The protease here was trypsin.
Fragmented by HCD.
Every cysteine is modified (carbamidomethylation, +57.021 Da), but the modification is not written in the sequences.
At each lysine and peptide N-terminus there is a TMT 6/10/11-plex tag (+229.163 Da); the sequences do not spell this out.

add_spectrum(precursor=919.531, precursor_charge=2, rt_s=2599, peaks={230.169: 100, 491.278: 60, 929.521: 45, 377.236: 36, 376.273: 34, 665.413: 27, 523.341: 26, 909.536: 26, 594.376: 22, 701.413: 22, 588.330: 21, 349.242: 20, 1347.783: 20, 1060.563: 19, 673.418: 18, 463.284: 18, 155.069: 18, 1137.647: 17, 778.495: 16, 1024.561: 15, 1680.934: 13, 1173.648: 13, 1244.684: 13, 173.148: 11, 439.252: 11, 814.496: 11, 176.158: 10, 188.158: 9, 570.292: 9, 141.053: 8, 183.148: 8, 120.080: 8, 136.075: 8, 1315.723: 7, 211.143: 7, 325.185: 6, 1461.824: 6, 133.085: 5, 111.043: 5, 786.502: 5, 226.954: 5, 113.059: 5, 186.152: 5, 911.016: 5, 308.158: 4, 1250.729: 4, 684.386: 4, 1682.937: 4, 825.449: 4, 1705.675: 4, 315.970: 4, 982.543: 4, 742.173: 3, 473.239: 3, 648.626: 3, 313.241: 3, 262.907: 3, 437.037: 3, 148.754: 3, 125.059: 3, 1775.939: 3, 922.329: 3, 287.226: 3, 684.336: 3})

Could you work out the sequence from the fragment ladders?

The neutral mass is 1837.047 Da for the 2+ precursor at m/z 919.531.

Reading from the C-terminal end, the y series starts at water plus a proton (19.018):
y1 376.273: +357.255 = K(+229.16)
y2 523.341: +147.068 = F
y3 594.376: +71.035 = A
y4 665.413: +71.037 = A
y5 778.495: +113.082 = L/I
y6 909.536: +131.041 = M
y7 1024.561: +115.025 = D
y8 1137.647: +113.086 = L/I
y9 1250.729: +113.082 = L/I
y10 1347.783: +97.054 = P
y11 1461.824: +114.041 = N
Subtract the last y ion from the whole peptide (MH+): 376.23 = F with the terminal +229.16

Stepping through the b ions from the N-terminus, beginning from a proton (1.007):
b1 377.236: +376.229 = F with the terminal +229.16
b2 491.278: +114.042 = N
b3 588.330: +97.052 = P
b4 701.413: +113.083 = L/I
b5 814.496: +113.083 = L/I
b6 929.521: +115.025 = D
b7 1060.563: +131.042 = M
b8 1173.648: +113.085 = L/I
b9 1244.684: +71.036 = A
b10 1315.723: +71.039 = A
The last b ion falls 504.32 short of MH+ minus water, which corresponds to a gap that may be F + K(+229.16) (this step gives no order)

Record: peptide FNPILDMLAAFK, matched; mass 1837.058 Da, calculated. The steps do not tell L from I, so the letters chosen there are not shown by the ladders.

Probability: 99%
Fragment matches: 230.169: whole tag, 491.278: b2, 929.521: b6, 377.236: b1, 376.273: y1, 665.413: y4, 523.341: y2, 909.536: y6, 594.376: y3, 701.413: b4, 588.330: b3, 349.242: a1, 1347.783: y10, 1060.563: b7, 673.418: a4, 463.284: a2, 1137.647: y8, 778.495: y5, 1024.561: y7, 1173.648: b8, 1244.684: b9, 439.252: int PILD, 814.496: b5, 570.292: int PILDM, 183.148: int PI-CO, 120.080: Imm-F, 1315.723: b10, 211.143: int PI, 325.185: int NPI, 1461.824: y11, 786.502: a5, 911.016: prec-NH3++, 1250.729: y9, 684.386: b4-NH3, 473.239: int ILDM